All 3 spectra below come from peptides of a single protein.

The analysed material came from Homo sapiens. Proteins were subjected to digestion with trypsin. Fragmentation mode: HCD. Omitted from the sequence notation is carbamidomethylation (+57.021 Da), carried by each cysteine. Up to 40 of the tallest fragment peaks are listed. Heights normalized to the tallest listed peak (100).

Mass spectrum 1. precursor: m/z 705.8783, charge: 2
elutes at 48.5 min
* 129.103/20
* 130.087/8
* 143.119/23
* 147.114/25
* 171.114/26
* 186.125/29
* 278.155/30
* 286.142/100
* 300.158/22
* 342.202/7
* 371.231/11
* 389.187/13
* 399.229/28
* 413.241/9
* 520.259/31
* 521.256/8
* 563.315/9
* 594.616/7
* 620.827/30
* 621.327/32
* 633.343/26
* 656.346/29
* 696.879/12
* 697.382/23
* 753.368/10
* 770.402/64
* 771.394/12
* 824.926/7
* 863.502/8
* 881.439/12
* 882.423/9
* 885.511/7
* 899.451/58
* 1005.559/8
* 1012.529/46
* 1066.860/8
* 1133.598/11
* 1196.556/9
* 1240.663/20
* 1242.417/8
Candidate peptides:
- VADLLQ[Deamidated]HINQMK (confidence 99%)
Peak identities: 147.114: y1; 278.155: y2; 520.259: y4; 633.343: y5; 770.402: y6; 899.451: y7; 1012.529: y8; 563.315: y9 2+; 620.827: y10 2+; 656.346: y11 2+; 171.114: b2; 286.142: b3; 399.229: b4; 1133.598: b10; 129.103: y1-H2O; 130.087: y1-NH3; 389.187: y3-NH3; 753.368: y6-NH3; 882.423: y7-NH3; 143.119: a2; 371.231: a4; 696.879: prec-H2O 2+; 300.158: int. ADL; 413.241: int. ADLL; 621.327: y10 2+ 13C

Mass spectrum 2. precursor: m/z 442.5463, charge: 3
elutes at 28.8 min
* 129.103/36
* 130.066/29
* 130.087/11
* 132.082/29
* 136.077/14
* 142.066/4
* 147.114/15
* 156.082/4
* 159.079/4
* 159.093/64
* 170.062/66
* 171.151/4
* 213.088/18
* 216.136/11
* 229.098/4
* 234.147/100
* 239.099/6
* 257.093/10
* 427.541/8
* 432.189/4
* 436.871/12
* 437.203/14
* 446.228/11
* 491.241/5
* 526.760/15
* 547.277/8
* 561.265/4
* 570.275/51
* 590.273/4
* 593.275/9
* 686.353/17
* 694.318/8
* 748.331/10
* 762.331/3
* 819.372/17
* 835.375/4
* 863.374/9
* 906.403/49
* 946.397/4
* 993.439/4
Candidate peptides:
- WSAYRDTPDSK (confidence 99%)
Peak identities: 147.114: y1; 234.147: y2; 446.228: y4; 547.277: y5; 491.241: y8 2+; 526.760: y9 2+; 570.275: y10 2+; 129.103: y1-H2O; 130.087: y1-NH3; 216.136: y2-H2O; 561.265: y10-H2O 2+; 762.331: b6-NH3; 863.374: b7-NH3; 432.189: b7-NH3 2+; 436.871: prec-NH3 3+; 159.079: int. SA; 213.088: int. PD; 136.077: Y immonium; 159.093: W immonium; 437.203: prec-NH3 3+ 13C

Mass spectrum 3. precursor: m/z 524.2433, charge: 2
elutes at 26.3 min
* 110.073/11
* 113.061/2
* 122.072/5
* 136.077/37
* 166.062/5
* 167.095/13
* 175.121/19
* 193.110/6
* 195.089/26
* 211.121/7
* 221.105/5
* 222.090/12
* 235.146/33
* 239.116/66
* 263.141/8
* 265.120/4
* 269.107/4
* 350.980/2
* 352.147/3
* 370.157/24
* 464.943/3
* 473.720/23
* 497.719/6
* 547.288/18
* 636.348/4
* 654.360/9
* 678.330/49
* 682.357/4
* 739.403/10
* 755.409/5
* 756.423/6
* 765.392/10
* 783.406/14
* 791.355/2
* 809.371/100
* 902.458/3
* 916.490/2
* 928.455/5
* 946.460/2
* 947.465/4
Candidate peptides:
- THMMSAVDR (confidence 99%)
Peak identities: 175.121: y1; 547.288: y5; 678.330: y6; 809.371: y7; 473.720: y8 2+; 239.116: b2; 370.157: b3; 791.355: y7-H2O; 221.105: b2-H2O; 352.147: b3-H2O; 211.121: a2; 269.107: int. HM; 110.073: H immonium

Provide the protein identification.
Receptor-type tyrosine-protein phosphatase U (PTPRU, Q92729).

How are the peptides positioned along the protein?
THMMSAVDR (800-808), VADLLQHINQMK (876-887), WSAYRDTPDSK (1344-1354).

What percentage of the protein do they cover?
32 of 1446 residues; coverage 2%.